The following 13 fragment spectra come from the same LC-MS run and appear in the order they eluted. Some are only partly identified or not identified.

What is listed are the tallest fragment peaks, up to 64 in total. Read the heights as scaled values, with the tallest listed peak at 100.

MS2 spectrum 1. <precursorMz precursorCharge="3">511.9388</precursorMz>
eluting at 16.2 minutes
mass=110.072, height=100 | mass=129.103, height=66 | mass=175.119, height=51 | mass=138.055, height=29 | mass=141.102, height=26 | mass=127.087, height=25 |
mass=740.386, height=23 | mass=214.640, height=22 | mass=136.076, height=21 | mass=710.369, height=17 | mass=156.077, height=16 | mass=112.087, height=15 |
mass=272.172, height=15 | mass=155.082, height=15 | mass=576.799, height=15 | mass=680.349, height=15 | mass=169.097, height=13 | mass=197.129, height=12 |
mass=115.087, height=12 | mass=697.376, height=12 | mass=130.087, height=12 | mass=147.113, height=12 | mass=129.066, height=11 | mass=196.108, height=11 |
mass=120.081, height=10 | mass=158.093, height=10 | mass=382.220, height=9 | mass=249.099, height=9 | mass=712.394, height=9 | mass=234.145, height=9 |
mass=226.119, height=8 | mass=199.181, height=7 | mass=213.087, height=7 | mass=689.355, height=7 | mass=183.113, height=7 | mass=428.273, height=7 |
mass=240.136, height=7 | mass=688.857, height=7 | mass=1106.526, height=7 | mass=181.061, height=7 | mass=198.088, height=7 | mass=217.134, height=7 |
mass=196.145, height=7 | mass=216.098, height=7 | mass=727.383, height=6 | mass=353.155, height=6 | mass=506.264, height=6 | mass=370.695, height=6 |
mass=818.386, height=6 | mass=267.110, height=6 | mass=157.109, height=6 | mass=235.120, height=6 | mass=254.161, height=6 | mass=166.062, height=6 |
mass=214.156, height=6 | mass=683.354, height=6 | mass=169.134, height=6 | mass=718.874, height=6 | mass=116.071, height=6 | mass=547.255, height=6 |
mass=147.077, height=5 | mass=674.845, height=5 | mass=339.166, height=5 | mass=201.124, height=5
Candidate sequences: no reliable match
Precursor neutral mass: 1532.795 Da

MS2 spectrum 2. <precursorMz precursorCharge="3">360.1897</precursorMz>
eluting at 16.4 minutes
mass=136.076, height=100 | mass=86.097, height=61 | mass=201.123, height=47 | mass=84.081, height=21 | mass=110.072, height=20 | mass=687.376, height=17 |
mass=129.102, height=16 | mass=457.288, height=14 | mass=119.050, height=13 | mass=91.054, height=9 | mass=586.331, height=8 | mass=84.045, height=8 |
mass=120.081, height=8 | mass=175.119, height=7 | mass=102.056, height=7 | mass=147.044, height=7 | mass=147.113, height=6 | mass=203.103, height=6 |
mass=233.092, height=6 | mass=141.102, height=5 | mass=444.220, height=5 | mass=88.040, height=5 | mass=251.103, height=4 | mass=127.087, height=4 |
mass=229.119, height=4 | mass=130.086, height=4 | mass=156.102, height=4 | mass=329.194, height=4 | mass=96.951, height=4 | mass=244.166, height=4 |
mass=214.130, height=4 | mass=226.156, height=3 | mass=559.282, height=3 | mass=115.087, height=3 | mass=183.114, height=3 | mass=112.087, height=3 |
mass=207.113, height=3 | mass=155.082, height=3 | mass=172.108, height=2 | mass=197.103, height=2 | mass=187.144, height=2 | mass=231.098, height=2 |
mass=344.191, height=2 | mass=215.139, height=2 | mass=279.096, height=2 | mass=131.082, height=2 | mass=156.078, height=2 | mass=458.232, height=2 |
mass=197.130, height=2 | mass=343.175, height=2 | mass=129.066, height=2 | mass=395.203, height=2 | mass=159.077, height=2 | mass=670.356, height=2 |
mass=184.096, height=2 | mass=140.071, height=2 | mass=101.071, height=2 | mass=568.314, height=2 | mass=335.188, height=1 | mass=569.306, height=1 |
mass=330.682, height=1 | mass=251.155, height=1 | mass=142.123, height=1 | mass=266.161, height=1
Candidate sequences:
1. YDITEGRPK - 95%
Molecular formula: C47H75N13O16 | Error: +1.7 ppm | Precursor neutral mass: 1077.547 Da
Assignments:
mass=136.076, height=100 immonium Y | mass=86.097, height=61 immonium L/I | mass=201.123, height=47 int(DI-CO) | mass=84.081, height=21 immonium K-NH3 | mass=110.072, height=20 none | mass=687.376, height=17 y6 |
mass=129.102, height=16 y1-H2O | mass=457.288, height=14 y4 | mass=119.050, height=13 none | mass=91.054, height=9 none | mass=586.331, height=8 y5 | mass=84.045, height=8 immonium E-H2O |
mass=120.081, height=8 none | mass=175.119, height=7 none | mass=102.056, height=7 immonium E | mass=147.044, height=7 none | mass=147.113, height=6 y1 | mass=203.103, height=6 int(TE-CO) |
mass=233.092, height=6 none | mass=141.102, height=5 none | mass=444.220, height=5 int(TEGR) | mass=88.040, height=5 immonium D | mass=251.103, height=4 a2 | mass=127.087, height=4 none |
mass=229.119, height=4 int(DI) | mass=130.086, height=4 y1-NH3 | mass=156.102, height=4 none | mass=329.194, height=4 none | mass=96.951, height=4 none | mass=244.166, height=4 y2 |
mass=214.130, height=4 int(GR) | mass=226.156, height=3 y2-H2O | mass=559.282, height=3 none | mass=115.087, height=3 none | mass=183.114, height=3 none | mass=112.087, height=3 immonium R-NH3 |
mass=207.113, height=3 none | mass=155.082, height=3 none | mass=172.108, height=2 none | mass=197.103, height=2 none | mass=187.144, height=2 int(IT-CO) | mass=231.098, height=2 int(TE) |
mass=344.191, height=2 y6 2+ | mass=215.139, height=2 int(IT) | mass=279.096, height=2 b2 | mass=131.082, height=2 none | mass=156.078, height=2 none | mass=458.232, height=2 none |
mass=197.130, height=2 int(IT-H2O) | mass=343.175, height=2 int(EGR) | mass=129.066, height=2 none | mass=395.203, height=2 none | mass=159.077, height=2 none | mass=670.356, height=2 y6-NH3 |
mass=184.096, height=2 none | mass=140.071, height=2 none | mass=101.071, height=2 none | mass=568.314, height=2 y5-H2O | mass=335.188, height=1 y6-H2O 2+ | mass=569.306, height=1 y5-NH3 |
mass=330.682, height=1 none | mass=251.155, height=1 none | mass=142.123, height=1 none | mass=266.161, height=1 none

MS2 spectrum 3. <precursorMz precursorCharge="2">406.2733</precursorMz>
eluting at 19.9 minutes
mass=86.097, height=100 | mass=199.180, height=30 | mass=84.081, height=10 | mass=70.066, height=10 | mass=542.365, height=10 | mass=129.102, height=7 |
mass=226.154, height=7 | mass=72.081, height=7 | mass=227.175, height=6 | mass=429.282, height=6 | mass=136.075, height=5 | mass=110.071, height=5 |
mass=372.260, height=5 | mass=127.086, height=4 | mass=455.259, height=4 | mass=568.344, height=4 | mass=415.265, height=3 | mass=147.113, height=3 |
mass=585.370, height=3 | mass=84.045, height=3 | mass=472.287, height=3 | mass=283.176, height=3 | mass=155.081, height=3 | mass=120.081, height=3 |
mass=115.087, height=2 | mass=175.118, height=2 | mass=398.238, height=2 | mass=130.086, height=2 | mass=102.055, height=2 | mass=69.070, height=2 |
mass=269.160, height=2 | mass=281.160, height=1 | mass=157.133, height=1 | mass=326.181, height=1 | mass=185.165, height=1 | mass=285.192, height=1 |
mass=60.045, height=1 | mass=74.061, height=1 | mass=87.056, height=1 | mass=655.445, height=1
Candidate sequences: not identified
Precursor neutral mass: 810.532 Da

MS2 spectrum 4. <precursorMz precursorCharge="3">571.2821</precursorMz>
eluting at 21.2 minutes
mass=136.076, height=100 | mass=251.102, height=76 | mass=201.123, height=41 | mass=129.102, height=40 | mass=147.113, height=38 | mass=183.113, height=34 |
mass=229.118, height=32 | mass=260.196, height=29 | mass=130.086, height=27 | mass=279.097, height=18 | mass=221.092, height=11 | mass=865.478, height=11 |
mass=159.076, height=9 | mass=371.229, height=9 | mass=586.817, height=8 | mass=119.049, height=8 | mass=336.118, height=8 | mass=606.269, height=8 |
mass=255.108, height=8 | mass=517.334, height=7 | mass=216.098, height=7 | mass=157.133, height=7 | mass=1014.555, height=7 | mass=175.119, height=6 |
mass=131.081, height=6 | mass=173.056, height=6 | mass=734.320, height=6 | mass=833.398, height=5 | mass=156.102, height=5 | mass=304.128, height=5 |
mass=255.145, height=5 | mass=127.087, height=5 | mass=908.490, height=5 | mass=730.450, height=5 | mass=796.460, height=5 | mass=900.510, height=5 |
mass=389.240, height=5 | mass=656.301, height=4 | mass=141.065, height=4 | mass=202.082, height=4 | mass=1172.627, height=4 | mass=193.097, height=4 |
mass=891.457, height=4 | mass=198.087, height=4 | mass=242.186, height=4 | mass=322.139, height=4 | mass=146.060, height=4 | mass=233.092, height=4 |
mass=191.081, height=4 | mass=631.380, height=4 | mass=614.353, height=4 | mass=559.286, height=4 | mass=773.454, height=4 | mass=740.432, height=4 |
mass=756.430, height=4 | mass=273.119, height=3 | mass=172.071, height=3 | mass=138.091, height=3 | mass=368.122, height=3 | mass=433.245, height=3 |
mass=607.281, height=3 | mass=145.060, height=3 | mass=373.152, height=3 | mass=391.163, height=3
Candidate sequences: none found
Precursor neutral mass: 1710.824 Da

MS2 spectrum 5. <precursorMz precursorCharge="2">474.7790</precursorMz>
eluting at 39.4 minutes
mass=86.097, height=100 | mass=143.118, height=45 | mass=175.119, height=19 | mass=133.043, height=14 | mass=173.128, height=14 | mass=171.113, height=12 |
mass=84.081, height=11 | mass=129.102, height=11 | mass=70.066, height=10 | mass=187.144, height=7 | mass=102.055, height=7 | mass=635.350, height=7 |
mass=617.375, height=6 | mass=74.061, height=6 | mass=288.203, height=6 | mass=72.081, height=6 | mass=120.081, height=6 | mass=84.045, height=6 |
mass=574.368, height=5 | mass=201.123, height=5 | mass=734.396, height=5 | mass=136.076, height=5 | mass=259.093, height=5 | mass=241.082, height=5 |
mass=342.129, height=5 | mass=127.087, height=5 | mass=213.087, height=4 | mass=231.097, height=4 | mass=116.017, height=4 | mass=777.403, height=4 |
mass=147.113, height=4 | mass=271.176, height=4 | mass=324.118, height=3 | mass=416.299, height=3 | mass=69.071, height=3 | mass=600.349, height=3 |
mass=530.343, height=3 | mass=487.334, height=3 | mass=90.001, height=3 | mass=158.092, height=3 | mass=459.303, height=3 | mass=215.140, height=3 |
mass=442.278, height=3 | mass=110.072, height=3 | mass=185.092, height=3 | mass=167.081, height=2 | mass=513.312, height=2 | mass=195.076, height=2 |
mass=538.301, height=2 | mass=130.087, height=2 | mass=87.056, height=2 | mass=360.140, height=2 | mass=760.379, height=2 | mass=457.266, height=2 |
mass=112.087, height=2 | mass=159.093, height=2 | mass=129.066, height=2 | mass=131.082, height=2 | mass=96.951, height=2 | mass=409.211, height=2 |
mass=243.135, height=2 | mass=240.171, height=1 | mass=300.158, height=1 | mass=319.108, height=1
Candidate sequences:
1. SLIPSYIR - 65%
Precursor neutral mass: 947.543 Da
Assignments:
mass=86.097, height=100 immonium L/I | mass=143.118, height=45 none | mass=175.119, height=19 y1 | mass=133.043, height=14 none | mass=173.128, height=14 a2 | mass=171.113, height=12 none |
mass=84.081, height=11 none | mass=129.102, height=11 none | mass=70.066, height=10 immonium P | mass=187.144, height=7 none | mass=102.055, height=7 none | mass=635.350, height=7 y5 |
mass=617.375, height=6 none | mass=74.061, height=6 none | mass=288.203, height=6 y2 | mass=72.081, height=6 none | mass=120.081, height=6 none | mass=84.045, height=6 none |
mass=574.368, height=5 none | mass=201.123, height=5 b2 | mass=734.396, height=5 none | mass=136.076, height=5 immonium Y | mass=259.093, height=5 none | mass=241.082, height=5 none |
mass=342.129, height=5 none | mass=127.087, height=5 none | mass=213.087, height=4 none | mass=231.097, height=4 none | mass=116.017, height=4 none | mass=777.403, height=4 none |
mass=147.113, height=4 none | mass=271.176, height=4 y2-NH3 | mass=324.118, height=3 none | mass=416.299, height=3 none | mass=69.071, height=3 none | mass=600.349, height=3 none |
mass=530.343, height=3 none | mass=487.334, height=3 none | mass=90.001, height=3 none | mass=158.092, height=3 y1-NH3 | mass=459.303, height=3 none | mass=215.140, height=3 none |
mass=442.278, height=3 none | mass=110.072, height=3 none | mass=185.092, height=3 int(PS) | mass=167.081, height=2 int(PS-H2O) | mass=513.312, height=2 none | mass=195.076, height=2 none |
mass=538.301, height=2 y4 | mass=130.087, height=2 none | mass=87.056, height=2 none | mass=360.140, height=2 none | mass=760.379, height=2 none | mass=457.266, height=2 none |
mass=112.087, height=2 immonium R-NH3 | mass=159.093, height=2 none | mass=129.066, height=2 none | mass=131.082, height=2 none | mass=96.951, height=2 none | mass=409.211, height=2 none |
mass=243.135, height=2 none | mass=240.171, height=1 none | mass=300.158, height=1 none | mass=319.108, height=1 none

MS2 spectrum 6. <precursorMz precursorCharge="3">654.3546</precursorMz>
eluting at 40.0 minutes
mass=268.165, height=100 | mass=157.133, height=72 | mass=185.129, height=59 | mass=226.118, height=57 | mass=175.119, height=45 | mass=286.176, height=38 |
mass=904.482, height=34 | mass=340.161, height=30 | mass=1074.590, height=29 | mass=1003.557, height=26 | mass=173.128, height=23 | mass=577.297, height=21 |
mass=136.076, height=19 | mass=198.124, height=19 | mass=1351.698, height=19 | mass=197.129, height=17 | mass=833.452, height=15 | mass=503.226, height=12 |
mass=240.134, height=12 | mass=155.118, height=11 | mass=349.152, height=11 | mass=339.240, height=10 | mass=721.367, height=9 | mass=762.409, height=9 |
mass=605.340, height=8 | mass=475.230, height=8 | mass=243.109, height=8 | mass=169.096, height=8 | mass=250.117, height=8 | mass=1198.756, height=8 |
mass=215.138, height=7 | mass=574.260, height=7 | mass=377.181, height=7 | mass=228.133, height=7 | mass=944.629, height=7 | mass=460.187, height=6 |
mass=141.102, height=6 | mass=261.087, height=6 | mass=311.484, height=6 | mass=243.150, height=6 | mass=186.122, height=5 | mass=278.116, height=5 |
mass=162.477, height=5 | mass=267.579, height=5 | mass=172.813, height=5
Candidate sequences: none found
Precursor neutral mass: 1960.042 Da

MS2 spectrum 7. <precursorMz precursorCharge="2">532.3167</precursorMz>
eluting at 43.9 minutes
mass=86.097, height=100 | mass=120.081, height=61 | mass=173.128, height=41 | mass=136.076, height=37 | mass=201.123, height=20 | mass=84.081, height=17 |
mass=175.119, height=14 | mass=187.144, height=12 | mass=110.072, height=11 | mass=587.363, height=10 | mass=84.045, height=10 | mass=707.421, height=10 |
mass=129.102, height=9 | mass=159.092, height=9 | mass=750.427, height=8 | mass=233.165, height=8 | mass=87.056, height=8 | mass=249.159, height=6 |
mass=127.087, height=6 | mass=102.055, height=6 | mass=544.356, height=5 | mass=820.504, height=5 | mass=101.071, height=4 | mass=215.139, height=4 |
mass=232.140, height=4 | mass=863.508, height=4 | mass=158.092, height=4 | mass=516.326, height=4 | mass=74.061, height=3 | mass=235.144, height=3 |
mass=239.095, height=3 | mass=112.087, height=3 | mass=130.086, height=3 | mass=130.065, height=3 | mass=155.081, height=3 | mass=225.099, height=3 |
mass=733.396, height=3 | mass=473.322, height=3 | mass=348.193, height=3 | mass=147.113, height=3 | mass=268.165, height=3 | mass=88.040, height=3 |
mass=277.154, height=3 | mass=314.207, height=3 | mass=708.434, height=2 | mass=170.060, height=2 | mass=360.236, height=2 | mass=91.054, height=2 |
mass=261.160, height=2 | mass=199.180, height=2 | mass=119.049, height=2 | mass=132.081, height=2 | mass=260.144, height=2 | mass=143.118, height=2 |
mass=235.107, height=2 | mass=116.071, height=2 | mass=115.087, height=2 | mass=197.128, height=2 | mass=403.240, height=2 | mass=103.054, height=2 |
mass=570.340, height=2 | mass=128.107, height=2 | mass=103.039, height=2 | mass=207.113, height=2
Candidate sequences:
1. SILYWLLR - 35%
Precursor neutral mass: 1062.619 Da
Assignments:
mass=86.097, height=100 immonium L/I | mass=120.081, height=61 none | mass=173.128, height=41 a2 | mass=136.076, height=37 immonium Y | mass=201.123, height=20 b2 | mass=84.081, height=17 none |
mass=175.119, height=14 y1 | mass=187.144, height=12 none | mass=110.072, height=11 none | mass=587.363, height=10 y4 | mass=84.045, height=10 none | mass=707.421, height=10 none |
mass=129.102, height=9 none | mass=159.092, height=9 immonium W | mass=750.427, height=8 y5 | mass=233.165, height=8 none | mass=87.056, height=8 none | mass=249.159, height=6 int(LY-CO) |
mass=127.087, height=6 none | mass=102.055, height=6 none | mass=544.356, height=5 none | mass=820.504, height=5 none | mass=101.071, height=4 none | mass=215.139, height=4 none |
mass=232.140, height=4 none | mass=863.508, height=4 y6 | mass=158.092, height=4 y1-NH3 | mass=516.326, height=4 none | mass=74.061, height=3 none | mass=235.144, height=3 none |
mass=239.095, height=3 none | mass=112.087, height=3 immonium R-NH3 | mass=130.086, height=3 none | mass=130.065, height=3 none | mass=155.081, height=3 none | mass=225.099, height=3 none |
mass=733.396, height=3 y5-NH3 | mass=473.322, height=3 none | mass=348.193, height=3 none | mass=147.113, height=3 none | mass=268.165, height=3 none | mass=88.040, height=3 none |
mass=277.154, height=3 int(LY) | mass=314.207, height=3 b3 | mass=708.434, height=2 none | mass=170.060, height=2 none | mass=360.236, height=2 none | mass=91.054, height=2 none |
mass=261.160, height=2 none | mass=199.180, height=2 none | mass=119.049, height=2 none | mass=132.081, height=2 none | mass=260.144, height=2 none | mass=143.118, height=2 none |
mass=235.107, height=2 none | mass=116.071, height=2 none | mass=115.087, height=2 none | mass=197.128, height=2 none | mass=403.240, height=2 none | mass=103.054, height=2 none |
mass=570.340, height=2 y4-NH3 | mass=128.107, height=2 none | mass=103.039, height=2 none | mass=207.113, height=2 none

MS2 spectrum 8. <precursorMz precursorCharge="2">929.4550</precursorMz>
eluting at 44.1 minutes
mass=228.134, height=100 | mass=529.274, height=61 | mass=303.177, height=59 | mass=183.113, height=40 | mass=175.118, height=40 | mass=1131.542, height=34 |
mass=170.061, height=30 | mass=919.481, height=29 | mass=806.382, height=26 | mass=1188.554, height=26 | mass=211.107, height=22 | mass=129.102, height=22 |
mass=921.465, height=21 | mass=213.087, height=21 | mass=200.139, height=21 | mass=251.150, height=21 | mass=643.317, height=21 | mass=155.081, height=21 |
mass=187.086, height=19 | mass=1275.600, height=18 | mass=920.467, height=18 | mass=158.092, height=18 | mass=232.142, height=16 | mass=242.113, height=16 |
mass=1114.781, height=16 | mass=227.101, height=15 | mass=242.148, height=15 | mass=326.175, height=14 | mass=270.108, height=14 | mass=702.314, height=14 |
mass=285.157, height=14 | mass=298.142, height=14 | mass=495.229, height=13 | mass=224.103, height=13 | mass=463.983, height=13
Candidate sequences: no reliable match
Precursor neutral mass: 1856.895 Da

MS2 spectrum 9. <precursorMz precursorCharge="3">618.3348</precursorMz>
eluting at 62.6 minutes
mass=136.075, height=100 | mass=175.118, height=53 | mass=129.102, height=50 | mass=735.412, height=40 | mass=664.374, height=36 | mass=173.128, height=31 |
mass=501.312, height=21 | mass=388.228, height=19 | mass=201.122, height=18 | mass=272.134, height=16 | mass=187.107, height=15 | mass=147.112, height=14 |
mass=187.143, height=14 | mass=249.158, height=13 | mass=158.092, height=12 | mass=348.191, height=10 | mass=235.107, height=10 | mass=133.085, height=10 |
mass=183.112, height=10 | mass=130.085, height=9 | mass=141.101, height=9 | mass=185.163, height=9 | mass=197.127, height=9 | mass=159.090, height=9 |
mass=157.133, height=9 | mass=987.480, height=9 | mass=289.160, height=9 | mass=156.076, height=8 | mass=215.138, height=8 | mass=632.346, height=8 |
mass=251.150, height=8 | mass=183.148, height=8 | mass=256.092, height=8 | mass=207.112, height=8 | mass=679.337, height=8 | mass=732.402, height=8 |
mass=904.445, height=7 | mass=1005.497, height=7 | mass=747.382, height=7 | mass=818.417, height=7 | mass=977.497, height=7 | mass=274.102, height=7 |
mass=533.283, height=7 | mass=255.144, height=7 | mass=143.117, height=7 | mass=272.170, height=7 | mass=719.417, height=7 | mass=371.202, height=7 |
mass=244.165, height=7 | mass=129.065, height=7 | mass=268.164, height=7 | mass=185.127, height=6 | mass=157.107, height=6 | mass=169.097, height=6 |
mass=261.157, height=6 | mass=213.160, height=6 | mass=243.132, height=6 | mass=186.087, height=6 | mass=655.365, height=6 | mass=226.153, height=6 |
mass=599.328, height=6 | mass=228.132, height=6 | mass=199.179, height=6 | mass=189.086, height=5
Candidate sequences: no reliable match
Precursor neutral mass: 1851.983 Da

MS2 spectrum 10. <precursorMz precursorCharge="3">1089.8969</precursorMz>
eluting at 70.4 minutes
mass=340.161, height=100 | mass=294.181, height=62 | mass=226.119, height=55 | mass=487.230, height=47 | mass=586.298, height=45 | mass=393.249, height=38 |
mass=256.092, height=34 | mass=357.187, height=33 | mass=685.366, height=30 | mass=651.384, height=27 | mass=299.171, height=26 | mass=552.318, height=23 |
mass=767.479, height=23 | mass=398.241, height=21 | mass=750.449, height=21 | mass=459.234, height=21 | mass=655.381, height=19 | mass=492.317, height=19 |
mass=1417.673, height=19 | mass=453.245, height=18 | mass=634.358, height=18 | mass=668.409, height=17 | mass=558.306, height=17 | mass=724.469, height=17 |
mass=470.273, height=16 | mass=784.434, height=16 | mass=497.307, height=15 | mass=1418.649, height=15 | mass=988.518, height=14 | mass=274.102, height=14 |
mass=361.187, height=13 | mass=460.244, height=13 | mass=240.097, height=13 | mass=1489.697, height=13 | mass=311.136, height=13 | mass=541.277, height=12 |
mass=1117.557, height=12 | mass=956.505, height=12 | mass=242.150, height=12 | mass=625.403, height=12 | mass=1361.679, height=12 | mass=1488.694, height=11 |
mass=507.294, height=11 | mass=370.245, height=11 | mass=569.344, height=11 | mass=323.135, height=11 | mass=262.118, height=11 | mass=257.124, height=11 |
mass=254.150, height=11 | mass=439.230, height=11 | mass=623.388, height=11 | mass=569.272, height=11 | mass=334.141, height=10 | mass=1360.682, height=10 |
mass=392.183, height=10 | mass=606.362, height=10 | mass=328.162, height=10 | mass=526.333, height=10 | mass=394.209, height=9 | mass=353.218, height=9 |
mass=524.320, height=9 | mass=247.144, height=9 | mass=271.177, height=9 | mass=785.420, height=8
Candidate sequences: no reliable match
Precursor neutral mass: 3266.669 Da

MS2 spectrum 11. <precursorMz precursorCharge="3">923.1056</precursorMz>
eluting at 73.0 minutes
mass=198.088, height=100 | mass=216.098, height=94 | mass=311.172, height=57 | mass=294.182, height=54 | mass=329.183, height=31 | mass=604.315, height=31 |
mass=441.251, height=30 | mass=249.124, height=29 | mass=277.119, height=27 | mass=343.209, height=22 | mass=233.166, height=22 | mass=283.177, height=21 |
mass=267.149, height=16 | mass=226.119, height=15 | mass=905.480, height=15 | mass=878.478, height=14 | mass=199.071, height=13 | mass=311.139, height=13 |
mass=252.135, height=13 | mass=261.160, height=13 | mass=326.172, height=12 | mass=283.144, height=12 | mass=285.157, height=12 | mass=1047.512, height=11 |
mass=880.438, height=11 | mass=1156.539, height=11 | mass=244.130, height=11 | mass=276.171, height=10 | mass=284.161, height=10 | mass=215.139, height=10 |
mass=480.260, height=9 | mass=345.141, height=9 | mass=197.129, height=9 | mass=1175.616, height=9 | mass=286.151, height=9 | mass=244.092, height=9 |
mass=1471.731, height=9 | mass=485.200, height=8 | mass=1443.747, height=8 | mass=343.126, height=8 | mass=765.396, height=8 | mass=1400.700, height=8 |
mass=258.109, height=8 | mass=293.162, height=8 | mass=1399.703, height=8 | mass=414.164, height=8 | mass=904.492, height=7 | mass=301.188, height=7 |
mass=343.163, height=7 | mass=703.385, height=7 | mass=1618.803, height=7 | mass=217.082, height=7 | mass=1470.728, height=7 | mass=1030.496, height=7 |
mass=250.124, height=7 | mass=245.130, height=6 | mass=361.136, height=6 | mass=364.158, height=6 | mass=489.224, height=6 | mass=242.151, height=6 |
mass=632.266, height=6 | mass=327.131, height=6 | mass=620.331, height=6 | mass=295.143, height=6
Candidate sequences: not identified
Precursor neutral mass: 2766.295 Da

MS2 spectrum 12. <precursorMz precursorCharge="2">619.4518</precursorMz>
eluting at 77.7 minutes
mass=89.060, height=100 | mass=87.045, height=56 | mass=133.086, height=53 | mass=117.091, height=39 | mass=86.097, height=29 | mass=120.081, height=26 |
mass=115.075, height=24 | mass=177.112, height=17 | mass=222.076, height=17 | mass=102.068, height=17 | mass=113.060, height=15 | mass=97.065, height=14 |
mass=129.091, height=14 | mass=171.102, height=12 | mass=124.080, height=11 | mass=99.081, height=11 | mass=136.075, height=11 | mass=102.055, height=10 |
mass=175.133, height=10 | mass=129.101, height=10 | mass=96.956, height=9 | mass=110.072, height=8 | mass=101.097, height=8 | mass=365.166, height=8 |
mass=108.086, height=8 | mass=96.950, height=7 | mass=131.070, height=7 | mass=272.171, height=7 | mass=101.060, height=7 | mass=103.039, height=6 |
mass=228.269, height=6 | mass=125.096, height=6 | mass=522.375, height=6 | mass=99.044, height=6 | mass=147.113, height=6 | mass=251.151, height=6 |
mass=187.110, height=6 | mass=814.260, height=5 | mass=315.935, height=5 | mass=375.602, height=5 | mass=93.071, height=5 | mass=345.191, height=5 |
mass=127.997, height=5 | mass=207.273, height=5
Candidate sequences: none found
Precursor neutral mass: 1236.889 Da

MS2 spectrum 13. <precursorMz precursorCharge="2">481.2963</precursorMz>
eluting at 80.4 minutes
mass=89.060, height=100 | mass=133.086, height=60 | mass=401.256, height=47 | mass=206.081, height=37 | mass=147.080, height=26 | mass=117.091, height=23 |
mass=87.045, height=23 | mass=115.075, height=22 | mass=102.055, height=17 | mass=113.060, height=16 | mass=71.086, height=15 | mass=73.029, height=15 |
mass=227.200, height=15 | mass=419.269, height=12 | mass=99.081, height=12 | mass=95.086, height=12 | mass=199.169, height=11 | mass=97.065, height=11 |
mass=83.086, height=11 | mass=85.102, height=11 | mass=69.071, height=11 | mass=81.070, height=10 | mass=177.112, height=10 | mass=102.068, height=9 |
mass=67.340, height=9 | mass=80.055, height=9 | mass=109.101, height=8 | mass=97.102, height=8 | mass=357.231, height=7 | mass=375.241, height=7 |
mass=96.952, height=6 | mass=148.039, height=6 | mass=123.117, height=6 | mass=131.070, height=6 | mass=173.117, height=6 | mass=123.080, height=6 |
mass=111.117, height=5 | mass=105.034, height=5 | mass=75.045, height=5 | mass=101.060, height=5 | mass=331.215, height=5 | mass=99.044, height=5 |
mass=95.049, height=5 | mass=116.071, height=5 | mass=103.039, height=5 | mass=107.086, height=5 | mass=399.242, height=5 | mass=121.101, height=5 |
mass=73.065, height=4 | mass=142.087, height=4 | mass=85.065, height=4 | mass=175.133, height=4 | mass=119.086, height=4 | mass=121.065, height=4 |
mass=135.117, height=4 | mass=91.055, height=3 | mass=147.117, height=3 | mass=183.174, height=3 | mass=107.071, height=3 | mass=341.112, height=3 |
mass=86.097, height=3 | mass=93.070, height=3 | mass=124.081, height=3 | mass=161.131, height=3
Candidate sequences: not identified
Precursor neutral mass: 960.578 Da

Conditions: Protease for the digest: trypsin. For these spectra the fragmentation method was HCD.